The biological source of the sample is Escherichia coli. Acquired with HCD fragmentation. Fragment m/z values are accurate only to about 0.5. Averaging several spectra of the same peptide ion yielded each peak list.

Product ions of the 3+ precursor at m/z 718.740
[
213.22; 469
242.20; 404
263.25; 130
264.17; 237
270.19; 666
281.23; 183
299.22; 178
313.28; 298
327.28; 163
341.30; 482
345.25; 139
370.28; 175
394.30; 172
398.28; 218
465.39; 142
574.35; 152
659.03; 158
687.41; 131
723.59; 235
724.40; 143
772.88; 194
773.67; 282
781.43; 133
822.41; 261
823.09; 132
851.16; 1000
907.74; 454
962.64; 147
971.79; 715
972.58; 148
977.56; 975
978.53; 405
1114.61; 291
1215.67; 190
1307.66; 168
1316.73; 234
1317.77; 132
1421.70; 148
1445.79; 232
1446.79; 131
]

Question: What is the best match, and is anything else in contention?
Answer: VLGAIGVVETTHPVNMAAL[+6.0201]QK - 0.99

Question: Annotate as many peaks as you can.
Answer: 213.22 (b2); 242.20 (a3); 270.19 (b3); 313.28 (a4); 341.30 (b4); 394.30 (y3); 465.39 (y4); 659.03 (y12++); 687.41 (b14++); 723.59 (y13++); 772.88 (y14++); 781.43 (y7); 822.41 (y15++); 851.16 (y16++); 907.74 (y17++); 962.64 (y19-H2O++); 971.79 (y19++); 977.56 (y9); 978.53 (y9 iso1); 1114.61 (y10); 1215.67 (y11); 1316.73 (y12); 1317.77 (y12 iso1); 1445.79 (y13); 1446.79 (y13 iso1)

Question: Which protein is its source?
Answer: Adenosylmethionine-8-amino-7-oxononanoate aminotransferase (bioA, P12995), residues 361 to 381.